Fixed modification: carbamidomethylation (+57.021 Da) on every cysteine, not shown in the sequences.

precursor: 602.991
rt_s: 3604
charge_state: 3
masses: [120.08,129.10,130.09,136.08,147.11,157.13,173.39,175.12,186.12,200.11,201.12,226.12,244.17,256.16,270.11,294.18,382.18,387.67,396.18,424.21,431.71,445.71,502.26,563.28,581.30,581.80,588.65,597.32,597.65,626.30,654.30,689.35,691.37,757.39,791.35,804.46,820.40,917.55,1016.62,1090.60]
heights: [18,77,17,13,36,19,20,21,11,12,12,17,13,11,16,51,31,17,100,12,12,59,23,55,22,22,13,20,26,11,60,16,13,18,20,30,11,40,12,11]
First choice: (carb)-RPDNQHVILKPGDFK
Posterior probability: 75%
Other candidates: something else (25%)
Precursor neutral mass: 1805.951 Da
Assignments:
- y1, 147.11
- y2, 294.18
- y5, 563.28
- y6, 691.37
- y7, 804.46
- y8, 917.55
- y9, 1016.62
- b1, 200.11
- b5, 654.30
- b6, 791.35
- b6(2+), 396.18
- b7(2+), 445.71
- b8(2+), 502.26
- b13(2+), 757.39
- y1-H2O, 129.10
- y1-NH3, 130.09
- b6-NH3(2+), 387.67
- a5, 626.30
- precursor-NH3(3+), 597.32
- PGD internal, 270.11
- imm F, 120.08
- precursor-NH3(3+) 13C, 597.65

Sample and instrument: Label-free metaproteomics of stool microbes from healthy volunteers and ulcerative colitis patients, run in parallel with 16S rRNA sequencing, to find proteins differing between the groups. A subset of samples was also enriched with a biotinylated fluorophosphonate probe to profile active serine hydrolases. Enzyme: trypsin. Acquired on Orbitrap Fusion with HCD.